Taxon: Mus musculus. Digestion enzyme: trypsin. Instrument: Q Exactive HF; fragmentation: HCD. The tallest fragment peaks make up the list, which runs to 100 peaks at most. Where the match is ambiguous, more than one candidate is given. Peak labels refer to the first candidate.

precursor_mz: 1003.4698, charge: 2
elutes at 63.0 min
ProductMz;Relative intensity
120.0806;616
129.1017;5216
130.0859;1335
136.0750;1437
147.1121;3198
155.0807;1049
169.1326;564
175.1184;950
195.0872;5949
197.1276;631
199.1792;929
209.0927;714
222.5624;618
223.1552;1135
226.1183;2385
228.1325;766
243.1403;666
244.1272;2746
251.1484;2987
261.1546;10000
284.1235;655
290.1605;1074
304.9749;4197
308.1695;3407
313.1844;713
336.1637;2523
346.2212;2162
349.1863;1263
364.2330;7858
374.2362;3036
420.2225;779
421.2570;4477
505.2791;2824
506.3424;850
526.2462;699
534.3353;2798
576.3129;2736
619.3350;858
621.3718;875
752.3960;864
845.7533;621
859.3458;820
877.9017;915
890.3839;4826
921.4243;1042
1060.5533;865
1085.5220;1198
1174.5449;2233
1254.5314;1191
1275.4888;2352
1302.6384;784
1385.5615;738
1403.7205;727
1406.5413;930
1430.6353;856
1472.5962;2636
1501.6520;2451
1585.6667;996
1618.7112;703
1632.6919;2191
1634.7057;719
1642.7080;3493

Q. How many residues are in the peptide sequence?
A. Residue count: 18.

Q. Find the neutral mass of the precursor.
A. The neutral mass is 2004.925 Da, from (m/z − 1.00728) × 2.

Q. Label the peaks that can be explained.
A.
- 129.1017: y1-H2O+
- 130.0859: y1-NH3+
- 147.1121: y1+
- 195.0872: HG internal
- 199.1792: a2+
- 223.1552: IH-CO internal
- 228.1325: IN internal
- 244.1272: y2-NH3+
- 251.1484: IH internal
- 261.1546: y2+
- 308.1695: IHG internal
- 346.2212: b3-H2O+
- 364.2330: b3+
- 374.2362: y3+
- 421.2570: b4+
- 505.2791: y4+
- 506.3424: a5+
- 534.3353: b5+
- 576.3129: y5+
- 621.3718: b6+
- 752.3960: b7+
- 890.3839: y16++
- 921.4243: y8+
- 1085.5220: b10+
- 1254.5314: y11+
- 1385.5615: y12+
- 1430.6353: b13+
- 1472.5962: y13+
- 1501.6520: b14+
- 1585.6667: y14+
- 1632.6919: b15+
- 1642.7080: y15+

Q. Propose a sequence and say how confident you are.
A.
1. LIHGLSMSMDSEEAMINK (confidence 0.99)

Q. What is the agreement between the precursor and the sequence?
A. The calculated m/z comes out at 1003.4732, for an error of -3.4 ppm.

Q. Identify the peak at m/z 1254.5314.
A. The ion observed at m/z 1254.5314 is y11+. It represents the last 11 residues (SMDSEEAMINK), charge 1+.

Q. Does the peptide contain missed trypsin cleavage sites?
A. It has none.

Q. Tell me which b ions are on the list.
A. b3, b4, b5, b6, b7, b10, b13, b14 and b15.